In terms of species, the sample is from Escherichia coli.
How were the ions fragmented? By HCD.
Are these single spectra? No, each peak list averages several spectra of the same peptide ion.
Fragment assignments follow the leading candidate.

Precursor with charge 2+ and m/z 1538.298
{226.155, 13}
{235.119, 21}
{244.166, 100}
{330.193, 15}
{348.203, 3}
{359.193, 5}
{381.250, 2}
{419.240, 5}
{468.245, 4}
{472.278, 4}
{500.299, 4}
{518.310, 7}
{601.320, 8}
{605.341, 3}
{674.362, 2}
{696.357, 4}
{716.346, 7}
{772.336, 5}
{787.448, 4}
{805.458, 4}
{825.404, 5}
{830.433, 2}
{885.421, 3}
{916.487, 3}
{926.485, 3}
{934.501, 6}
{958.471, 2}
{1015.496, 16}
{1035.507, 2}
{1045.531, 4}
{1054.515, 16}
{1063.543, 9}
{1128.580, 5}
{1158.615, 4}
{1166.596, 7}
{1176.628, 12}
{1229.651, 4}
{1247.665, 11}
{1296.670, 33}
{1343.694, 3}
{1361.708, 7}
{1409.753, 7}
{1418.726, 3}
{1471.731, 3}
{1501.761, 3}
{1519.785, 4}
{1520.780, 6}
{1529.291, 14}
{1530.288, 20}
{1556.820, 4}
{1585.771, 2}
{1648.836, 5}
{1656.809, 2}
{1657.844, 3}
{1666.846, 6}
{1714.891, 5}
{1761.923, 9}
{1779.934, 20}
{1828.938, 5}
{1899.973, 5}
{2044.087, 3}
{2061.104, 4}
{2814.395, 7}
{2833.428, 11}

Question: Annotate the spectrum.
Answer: 244.166 -> y2; 359.193 -> y3; 472.278 -> y4; 601.320 -> y5; 716.346 -> y6; 958.471 -> y8; 1015.496 -> y9; 1128.580 -> y10; 1296.670 -> y12; 1409.753 -> y13; 1556.820 -> y14; 1714.891 -> y16; 1828.938 -> y17; 1899.973 -> y18; 235.119 -> b2; 348.203 -> b3; 419.240 -> b4; 518.310 -> b5; 605.341 -> b6; 805.458 -> b8; 934.501 -> b9; 1063.543 -> b10; 1176.628 -> b11; 1247.665 -> b12; 1361.708 -> b13; 1418.726 -> b14; 1519.785 -> b15; 1666.846 -> b16; 1779.934 -> b17; 2061.104 -> b20; 226.155 -> y2-H2O; 330.193 -> b3-H2O; 500.299 -> b5-H2O; 674.362 -> b7-H2O; 787.448 -> b8-H2O; 916.487 -> b9-H2O; 1045.531 -> b10-H2O; 1158.615 -> b11-H2O; 1229.651 -> b12-H2O; 1343.694 -> b13-H2O; 1501.761 -> b15-H2O; 1648.836 -> b16-H2O; 1761.923 -> b17-H2O; 2044.087 -> b20-NH3; 1529.291 -> parent-H2O++; 381.250 -> int. PLAV; 468.245 -> int. PAIGE; 1520.780 -> b15 iso1

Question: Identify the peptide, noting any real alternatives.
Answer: HPLAVSSLEELANGTFLPAIGEIDELDPK
Certainty: 0.99
Close rivals: -